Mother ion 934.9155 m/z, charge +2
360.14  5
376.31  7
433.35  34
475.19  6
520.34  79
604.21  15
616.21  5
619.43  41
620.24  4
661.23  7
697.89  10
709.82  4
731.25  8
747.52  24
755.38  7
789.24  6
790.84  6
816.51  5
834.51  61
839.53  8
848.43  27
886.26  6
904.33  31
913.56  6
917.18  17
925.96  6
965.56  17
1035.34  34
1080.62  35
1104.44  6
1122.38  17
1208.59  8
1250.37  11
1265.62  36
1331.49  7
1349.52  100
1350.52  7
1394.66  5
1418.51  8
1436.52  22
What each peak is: 1349.52 (b12), 520.34 (y3), 834.51 (y6), 619.43 (y4), 1265.62 (y10), 1080.62 (y8), 433.35 (y2), 1035.34 (b9), 904.33 (b8), 848.43 (y14 2+), 747.52 (y5), 1436.52 (b13), 1122.38 (b10), 965.56 (y7), 604.21 (b5), 1250.37 (b11), 697.89 (y11 2+), 839.53 (y14-H2O 2+), 1418.51 (b13-H2O), 1208.59 (y9), 1350.52 (b12 isotope), 1331.49 (b12-H2O), 661.23 (b6), 755.38 (y12 2+), 376.31 (y1), 789.24 (b7), 925.96 (prec-H2O 2+), 790.84 (y13 2+), 475.19 (b4), 1104.44 (b10-H2O), 886.26 (b8-H2O), 1394.66 (y11), 816.51 (y6-H2O), 360.14 (b3), 620.24 (y4 isotope)
Best hit: (ac)-MDADEGQDMSQVSGK(tmt)
ID confidence: 0.99
Modified residues: acetylation on the N-terminus and a TMT 6/10/11-plex tag on K15
Formula: C71[13C]4H122N19[15N]O31S2
Theoretical neutral mass: 1867.8131 Da
Mass error: +1.8 ppm
Bond coverage: 14 of 14
Protein: DNA-binding protein Ikaros (IKZF1, Q13422)
Position in protein: 1-15
Species: Homo sapiens

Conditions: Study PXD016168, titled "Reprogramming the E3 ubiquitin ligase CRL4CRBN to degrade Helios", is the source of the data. The sample was taken from Homo sapiens. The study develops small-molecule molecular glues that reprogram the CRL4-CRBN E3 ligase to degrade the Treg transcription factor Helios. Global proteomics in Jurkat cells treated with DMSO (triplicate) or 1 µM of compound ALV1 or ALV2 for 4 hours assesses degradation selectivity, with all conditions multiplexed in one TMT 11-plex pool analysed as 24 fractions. Experimental condition: run type: fraction series; strain: Jurkat; material: cells; health: T-cell acute lymphoblastic leukemia cell line; time: 4 hours; tmt channels: vehicle (DMSO) x3, ALV1 1 µM, ALV2 1 µM; fraction: 7. Proteolysis was carried out with trypsin. Run on Orbitrap Fusion Lumos, fragmented with CID. The fragment scans are low resolution (about ±0.5 m/z).